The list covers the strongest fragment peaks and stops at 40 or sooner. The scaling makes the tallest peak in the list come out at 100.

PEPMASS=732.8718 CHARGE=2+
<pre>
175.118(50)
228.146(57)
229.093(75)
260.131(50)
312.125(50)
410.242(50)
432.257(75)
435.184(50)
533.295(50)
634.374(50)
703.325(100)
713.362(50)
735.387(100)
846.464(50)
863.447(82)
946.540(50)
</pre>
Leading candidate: ILNNM(+15.99)QTTTSVAR (prob. 90%)
Modified residues: oxidation on M5
Molecular formula: C59H105N19O22S
Monoisotopic mass: 1463.7402 Da
Precursor error: -7.6 ppm
Cleavages seen: 5 of 12
Order taken from the database: I1-M5, S10-A12
Identified fragments: 175.118 = y1, 432.257 = y4, 533.295 = y5, 735.387 = y7, 863.447 = y8

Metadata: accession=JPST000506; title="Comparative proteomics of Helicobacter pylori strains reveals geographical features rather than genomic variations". Sample details: organism: Helicobacter pylori. Cleavage enzyme: trypsin.